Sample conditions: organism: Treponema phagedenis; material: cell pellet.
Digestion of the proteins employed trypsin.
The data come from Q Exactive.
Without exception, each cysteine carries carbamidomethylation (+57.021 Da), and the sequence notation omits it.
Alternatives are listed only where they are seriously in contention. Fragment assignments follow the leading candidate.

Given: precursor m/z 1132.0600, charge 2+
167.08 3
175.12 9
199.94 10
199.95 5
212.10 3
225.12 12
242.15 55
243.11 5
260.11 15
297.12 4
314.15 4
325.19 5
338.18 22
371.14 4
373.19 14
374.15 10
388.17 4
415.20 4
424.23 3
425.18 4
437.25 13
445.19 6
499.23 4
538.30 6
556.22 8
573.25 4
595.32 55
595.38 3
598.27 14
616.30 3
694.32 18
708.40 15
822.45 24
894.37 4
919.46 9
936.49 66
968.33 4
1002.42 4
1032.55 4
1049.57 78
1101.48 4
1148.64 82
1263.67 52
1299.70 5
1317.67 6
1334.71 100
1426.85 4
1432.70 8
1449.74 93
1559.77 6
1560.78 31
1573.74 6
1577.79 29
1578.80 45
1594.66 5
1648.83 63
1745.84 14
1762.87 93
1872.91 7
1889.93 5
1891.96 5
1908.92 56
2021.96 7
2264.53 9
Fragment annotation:
175.12,y1 +R
338.18,y2 +Y
437.25,y3 +V
538.30,y4 +T
595.32,y5 +G
708.40,y6 +L
822.45,y7 +N
936.49,y8 +N
1049.57,y9 +L
1148.64,y10 +V
1263.67,y11 +D
1334.71,y12 +A
1449.74,y13 +D
1577.79,y14 +Q
1648.83,y15 +A
1762.87,y16 +N
2021.96,y18 +MQ
242.15,b2 +LQ
373.19,b3 +M
919.46,y8-NH3
1032.55,y9-NH3
1317.67,y12-NH3
1432.70,y13-NH3
1559.77,y14-H2O
1745.84,y16-NH3
1872.91,y17-H2O
225.12,b2-NH3
598.27,b5-NH3
1908.92,b18-NH3
243.11,int(QN)
260.11,int(QM)
314.15,int(QNA)
374.15,int(MQN)
388.17,int(QMQ)
445.19,int(MQNA)
1578.80,y14 isotope
Proposed peptide: LQMQNAQDADVLNNLGTVYR
Match confidence: 0.99
Calculated mass: 2262.1063 Da; Precursor mass error: -0.4 ppm; Intensity explained: 86%; Cleavages seen: 18 of 19